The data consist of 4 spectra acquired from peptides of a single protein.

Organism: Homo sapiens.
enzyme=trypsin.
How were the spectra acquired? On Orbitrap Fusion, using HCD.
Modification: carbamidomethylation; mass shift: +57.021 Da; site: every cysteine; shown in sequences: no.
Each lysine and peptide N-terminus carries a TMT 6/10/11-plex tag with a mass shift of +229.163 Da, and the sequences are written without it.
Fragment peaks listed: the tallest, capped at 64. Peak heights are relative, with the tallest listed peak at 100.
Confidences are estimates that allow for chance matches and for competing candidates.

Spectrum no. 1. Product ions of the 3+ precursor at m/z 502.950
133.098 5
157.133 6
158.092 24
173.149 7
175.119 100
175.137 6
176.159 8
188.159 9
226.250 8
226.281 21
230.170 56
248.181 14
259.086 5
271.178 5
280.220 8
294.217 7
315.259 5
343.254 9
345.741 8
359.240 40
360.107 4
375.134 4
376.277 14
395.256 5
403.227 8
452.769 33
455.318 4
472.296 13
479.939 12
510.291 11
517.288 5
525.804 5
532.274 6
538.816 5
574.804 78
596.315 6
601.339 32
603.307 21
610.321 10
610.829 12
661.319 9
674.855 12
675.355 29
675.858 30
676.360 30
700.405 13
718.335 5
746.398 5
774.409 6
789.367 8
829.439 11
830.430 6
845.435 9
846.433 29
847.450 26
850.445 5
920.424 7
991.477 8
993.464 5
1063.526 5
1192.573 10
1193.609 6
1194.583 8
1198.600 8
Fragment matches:
158.092	y1-NH3
175.119	y1
230.170	whole tag
271.178	y2-NH3
294.217	b1 2+
359.240	y3
395.256	b3 2+
452.769	b4 2+
517.288	b5 2+
574.804	b6 2+
603.307	y5
610.321	b7 2+
718.335	y6
789.367	y7
Suggested sequence: KMADEDALR (confidence 99%)

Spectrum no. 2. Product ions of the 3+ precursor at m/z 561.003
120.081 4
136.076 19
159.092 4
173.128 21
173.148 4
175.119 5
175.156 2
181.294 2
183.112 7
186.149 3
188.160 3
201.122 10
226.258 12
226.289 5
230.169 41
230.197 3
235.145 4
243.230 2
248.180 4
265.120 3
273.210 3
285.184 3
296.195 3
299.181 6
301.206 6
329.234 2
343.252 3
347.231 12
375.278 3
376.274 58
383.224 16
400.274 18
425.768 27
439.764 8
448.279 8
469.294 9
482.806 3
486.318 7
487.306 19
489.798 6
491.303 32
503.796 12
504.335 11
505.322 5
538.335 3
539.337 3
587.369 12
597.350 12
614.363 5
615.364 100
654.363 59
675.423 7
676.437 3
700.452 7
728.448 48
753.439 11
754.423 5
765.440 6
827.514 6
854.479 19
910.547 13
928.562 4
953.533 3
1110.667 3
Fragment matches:
136.076	imm. Y
173.128	internal VT-CO
183.112	internal VT-H2O
201.122	internal VT
230.169	whole tag
273.210	a1
301.206	b1
376.274	y1
400.274	b2
469.294	b3-H2O
487.306	b3
491.303	y2
587.369	a4
597.350	b4-H2O
615.364	b4
654.363	y3
700.452	a5
728.448	b5
827.514	b6
854.479	y5
910.547	b7-H2O
928.562	b7
Suggested sequence: AVSQIVTVYDK (confidence 99%)

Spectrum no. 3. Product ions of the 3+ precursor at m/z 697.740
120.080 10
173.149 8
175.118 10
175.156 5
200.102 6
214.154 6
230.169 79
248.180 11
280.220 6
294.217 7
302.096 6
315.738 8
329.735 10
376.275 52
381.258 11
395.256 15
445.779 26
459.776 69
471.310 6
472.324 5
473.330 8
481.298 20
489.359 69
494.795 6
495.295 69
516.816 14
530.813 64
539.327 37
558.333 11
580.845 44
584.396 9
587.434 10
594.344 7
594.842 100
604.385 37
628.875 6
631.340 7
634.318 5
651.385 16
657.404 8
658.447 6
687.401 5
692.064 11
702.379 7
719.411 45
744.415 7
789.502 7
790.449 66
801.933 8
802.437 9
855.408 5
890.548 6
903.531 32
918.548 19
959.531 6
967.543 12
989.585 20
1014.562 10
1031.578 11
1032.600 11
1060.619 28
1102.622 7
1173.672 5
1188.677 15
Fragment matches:
200.102	internal AQ
230.169	whole tag
294.217	b1 2+
302.096	internal ADD
329.735	b2 2+
376.275	y1
395.256	b3 2+
459.776	b4 2+
489.359	y2
495.295	b5 2+
530.813	b6 2+
594.842	b7 2+
604.385	y3
651.385	b8 2+
692.064	p-NH3 3+
702.379	y4-NH3
719.411	y4
744.415	b10 2+
789.502	b3
790.449	y5
801.933	b11 2+
802.437	b11 2+ isotope
890.548	a4
903.531	y6
918.548	b4
989.585	b5
1014.562	y7-NH3
1060.619	b6
1102.622	y8
1173.672	y9
1188.677	b7
Suggested sequence: KAMEAAQLADDLK (confidence 99%)

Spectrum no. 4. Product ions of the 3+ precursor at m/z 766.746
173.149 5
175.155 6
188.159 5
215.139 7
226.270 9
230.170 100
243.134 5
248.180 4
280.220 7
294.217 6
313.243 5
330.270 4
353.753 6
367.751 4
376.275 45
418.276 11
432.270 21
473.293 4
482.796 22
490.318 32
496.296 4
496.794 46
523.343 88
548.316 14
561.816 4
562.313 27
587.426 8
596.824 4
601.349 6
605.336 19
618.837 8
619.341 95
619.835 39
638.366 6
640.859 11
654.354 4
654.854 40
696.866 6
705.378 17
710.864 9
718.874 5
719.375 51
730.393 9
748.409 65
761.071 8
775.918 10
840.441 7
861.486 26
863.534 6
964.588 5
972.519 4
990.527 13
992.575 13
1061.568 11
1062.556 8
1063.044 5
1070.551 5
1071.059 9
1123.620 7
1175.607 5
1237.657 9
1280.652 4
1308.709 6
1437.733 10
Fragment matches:
215.139	internal EL-CO
230.170	whole tag
243.134	internal EL
294.217	b1 2+
367.751	b2 2+
376.275	y1
432.270	b3 2+
473.293	y2-NH3
490.318	y2
496.794	b4 2+
562.313	b5 2+
587.426	b1
601.349	y3-H2O
619.341	b6 2+
654.854	b7 2+
710.864	b8-NH3 2+
719.375	b8 2+
730.393	y4-H2O
748.409	y4
761.071	p-NH3 3+
775.918	b9 2+
840.441	b10 2+
861.486	y5
863.534	b3
964.588	a4
972.519	y6-H2O
990.527	y6
992.575	b4
1061.568	y7
1123.620	b5
1175.607	y8
1237.657	b6
1308.709	b7
1437.733	b8
Suggested sequence: KFEEMNAELEENK (confidence 99%)

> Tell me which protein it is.
E3 ubiquitin-protein ligase BRE1A (RNF20, Q5VTR2).

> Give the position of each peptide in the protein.
AVSQIVTVYDK (184-194), KFEEMNAELEENK (324-336), KMADEDALR (694-702), KAMEAAQLADDLK (836-848).

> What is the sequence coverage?
46 out of 975 residues (5%).